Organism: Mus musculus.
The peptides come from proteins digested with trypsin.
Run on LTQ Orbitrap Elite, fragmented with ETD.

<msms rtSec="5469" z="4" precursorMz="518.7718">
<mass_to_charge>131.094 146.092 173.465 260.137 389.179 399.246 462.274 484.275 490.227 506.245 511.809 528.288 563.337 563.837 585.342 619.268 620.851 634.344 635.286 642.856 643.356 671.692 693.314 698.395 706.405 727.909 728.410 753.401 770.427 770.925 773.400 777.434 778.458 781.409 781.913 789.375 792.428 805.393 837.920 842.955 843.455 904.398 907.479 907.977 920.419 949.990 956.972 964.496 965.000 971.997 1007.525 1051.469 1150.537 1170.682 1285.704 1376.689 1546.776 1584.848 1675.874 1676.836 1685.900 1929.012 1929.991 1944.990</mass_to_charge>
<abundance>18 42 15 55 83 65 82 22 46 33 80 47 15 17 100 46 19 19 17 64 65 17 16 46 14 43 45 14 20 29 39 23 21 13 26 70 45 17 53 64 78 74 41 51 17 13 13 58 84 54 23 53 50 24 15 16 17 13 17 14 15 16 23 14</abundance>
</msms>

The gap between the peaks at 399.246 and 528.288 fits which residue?
The residue matching the gap of 129.042 is glutamate (E), residue mass 129.043.

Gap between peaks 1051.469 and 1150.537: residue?
The gap is 99.068, which matches valine (V), residue mass 99.068.

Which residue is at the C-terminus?
K, lysine.

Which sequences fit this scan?
1. QRPEGIKPVFDLGETEEK | 99%

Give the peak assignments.
506.245: y4, 635.286: y5 +E, 805.393: y7 +LG, 920.419: y8 +D, 131.094: z1 +K, 260.137: z2 +E, 389.179: z3 +E, 490.227: z4 +T, 619.268: z5 +E, 789.375: z7 +LG, 904.398: z8 +D, 1051.469: z9 +F, 1150.537: z10 +V, 773.400: z14++, 837.920: z15++ +E, 964.496: z17++ +RP, 146.092: c1 +Q, 399.246: c3 +RP, 528.288: c4 +E, 698.395: c6 +GI, 462.274: c8++ +KP, 511.809: c9++ +V, 585.342: c10++ +F, 642.856: c11++ +D, 727.909: c13++ +LG, 792.428: c14++ +E, 842.955: c15++ +T, 907.479: c16++ +E, 971.997: c17++ +E, 1376.689: z12+H, 643.356: c11++ M+1, 728.410: c13++ M+1, 843.455: c15++ M+1, 907.977: c16++ M+1, 965.000: z17++ M+1

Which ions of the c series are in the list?
c1, c3, c4, c6, c8, c9, c10, c11, c13, c14, c15, c16 and c17.